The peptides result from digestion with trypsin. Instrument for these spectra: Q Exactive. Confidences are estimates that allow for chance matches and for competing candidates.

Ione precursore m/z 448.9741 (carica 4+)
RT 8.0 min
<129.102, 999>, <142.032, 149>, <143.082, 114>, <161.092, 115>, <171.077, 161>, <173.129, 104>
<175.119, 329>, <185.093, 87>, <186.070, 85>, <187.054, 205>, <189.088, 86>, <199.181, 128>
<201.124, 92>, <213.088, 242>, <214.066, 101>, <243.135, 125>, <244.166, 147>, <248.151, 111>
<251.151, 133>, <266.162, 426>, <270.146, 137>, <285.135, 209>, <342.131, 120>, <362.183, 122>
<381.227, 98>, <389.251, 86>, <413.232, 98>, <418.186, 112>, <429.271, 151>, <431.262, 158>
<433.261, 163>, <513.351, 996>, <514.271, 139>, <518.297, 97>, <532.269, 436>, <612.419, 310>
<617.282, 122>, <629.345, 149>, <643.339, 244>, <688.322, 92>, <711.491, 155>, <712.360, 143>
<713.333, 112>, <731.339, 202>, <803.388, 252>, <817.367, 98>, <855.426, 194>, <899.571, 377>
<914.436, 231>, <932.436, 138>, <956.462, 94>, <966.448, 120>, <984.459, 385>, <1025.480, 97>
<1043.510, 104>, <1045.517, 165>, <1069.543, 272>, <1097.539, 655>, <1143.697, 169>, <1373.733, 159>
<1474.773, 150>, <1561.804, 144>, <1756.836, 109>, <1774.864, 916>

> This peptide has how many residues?
It contains 16 residues.

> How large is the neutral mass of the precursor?
Result 1791.867 Da; calc: (m/z − 1.00728) × 4.

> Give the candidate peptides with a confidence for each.
QCSTSKLLEACTFHKP
Probability: 0.99
Not ruled out: nothing close

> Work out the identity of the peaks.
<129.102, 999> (n/a), <142.032, 149> (n/a), <143.082, 114> (n/a), <161.092, 115> (n/a), <171.077, 161> (n/a), <173.129, 104> (n/a)
<175.119, 329> (n/a), <185.093, 87> (n/a), <186.070, 85> (n/a), <187.054, 205> (n/a), <189.088, 86> (n/a), <199.181, 128> (n/a)
<201.124, 92> (n/a), <213.088, 242> (n/a), <214.066, 101> (b2-H2O), <243.135, 125> (n/a), <244.166, 147> (y2), <248.151, 111> (n/a)
<251.151, 133> (n/a), <266.162, 426> (n/a), <270.146, 137> (n/a), <285.135, 209> (n/a), <342.131, 120> (n/a), <362.183, 122> (n/a)
<381.227, 98> (y3), <389.251, 86> (n/a), <413.232, 98> (n/a), <418.186, 112> (n/a), <429.271, 151> (n/a), <431.262, 158> (n/a)
<433.261, 163> (n/a), <513.351, 996> (n/a), <514.271, 139> (n/a), <518.297, 97> (n/a), <532.269, 436> (n/a), <612.419, 310> (n/a)
<617.282, 122> (b6-H2O), <629.345, 149> (y5), <643.339, 244> (n/a), <688.322, 92> (n/a), <711.491, 155> (n/a), <712.360, 143> (n/a)
<713.333, 112> (n/a), <731.339, 202> (b7-NH3), <803.388, 252> (y7), <817.367, 98> (n/a), <855.426, 194> (n/a), <899.571, 377> (n/a)
<914.436, 231> (y8-H2O), <932.436, 138> (y8), <956.462, 94> (n/a), <966.448, 120> (n/a), <984.459, 385> (n/a), <1025.480, 97> (n/a)
<1043.510, 104> (b10-H2O), <1045.517, 165> (y9), <1069.543, 272> (n/a), <1097.539, 655> (n/a), <1143.697, 169> (n/a), <1373.733, 159> (y12)
<1474.773, 150> (y13), <1561.804, 144> (y14), <1756.836, 109> (n/a), <1774.864, 916> (n/a)

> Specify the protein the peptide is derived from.
Serotransferrin (TF, Q29443, Bos taurus), residues 689 to 704.

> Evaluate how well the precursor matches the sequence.
Theoretical m/z 448.9735; mass error +1.4 ppm.

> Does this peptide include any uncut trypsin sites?
1, C-terminal to K6.

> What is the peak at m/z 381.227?
m/z 381.227, ion y3, the last 3 residues (HKP), charge 1+.